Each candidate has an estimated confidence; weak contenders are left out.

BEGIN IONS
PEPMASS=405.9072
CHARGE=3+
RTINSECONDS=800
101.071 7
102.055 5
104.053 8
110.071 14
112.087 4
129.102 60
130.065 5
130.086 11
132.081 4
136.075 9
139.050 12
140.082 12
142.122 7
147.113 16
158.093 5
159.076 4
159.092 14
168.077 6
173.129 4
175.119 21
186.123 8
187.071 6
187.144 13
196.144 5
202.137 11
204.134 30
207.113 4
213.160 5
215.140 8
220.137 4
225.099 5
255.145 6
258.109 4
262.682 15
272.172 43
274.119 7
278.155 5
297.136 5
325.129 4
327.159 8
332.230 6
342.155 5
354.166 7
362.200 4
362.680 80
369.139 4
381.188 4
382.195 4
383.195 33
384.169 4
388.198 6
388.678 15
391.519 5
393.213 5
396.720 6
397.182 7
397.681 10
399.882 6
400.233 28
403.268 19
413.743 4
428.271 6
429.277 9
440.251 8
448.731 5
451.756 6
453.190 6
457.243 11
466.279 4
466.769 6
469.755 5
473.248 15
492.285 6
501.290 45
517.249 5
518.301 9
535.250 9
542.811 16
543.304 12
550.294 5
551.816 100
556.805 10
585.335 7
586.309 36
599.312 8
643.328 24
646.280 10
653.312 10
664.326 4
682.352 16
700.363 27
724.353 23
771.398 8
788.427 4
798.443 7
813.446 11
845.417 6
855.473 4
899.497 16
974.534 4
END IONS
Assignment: LTVRDLDAKGK
How sure: very strong, 99%
PTMs: none
Precursor error: +1.2 ppm
Bonds covered: 8 of 10
Neutral mass: 1214.700 Da
Peaks accounted for: immonium R-NH3 (112.087) | y1-H2O (129.102) | y1-NH3 (130.086) | y1 (147.113) | y2-H2O (186.123) | a2 (187.144) | y4^2 (202.137) | y2 (204.134) | b2 (215.140) | y3 (332.230) | prec-NH3^3 (400.233) | y4 (403.268) | y8^2 (451.756) | y9-H2O^2 (492.285) | y9^2 (501.290) | y10-H2O^2 (542.811) | y10-NH3^2 (543.304) | y10^2 (551.816) | b5 (585.335) | b7 (813.446)

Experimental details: The biological source of the sample is Akkermansia muciniphila ATCC BAA-835. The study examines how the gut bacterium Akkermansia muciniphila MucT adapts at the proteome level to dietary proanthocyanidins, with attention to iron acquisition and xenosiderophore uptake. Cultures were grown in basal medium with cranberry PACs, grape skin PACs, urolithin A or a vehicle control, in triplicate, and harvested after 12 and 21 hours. Recorded for this sample: strain: MucT (ATCC BAA-835); material: cells; medium: basal medium; treatment: vehicle control; time: 12 h. Digestion protease: trypsin. MS instrument: Orbitrap Exploris 480 | fragmentation: HCD.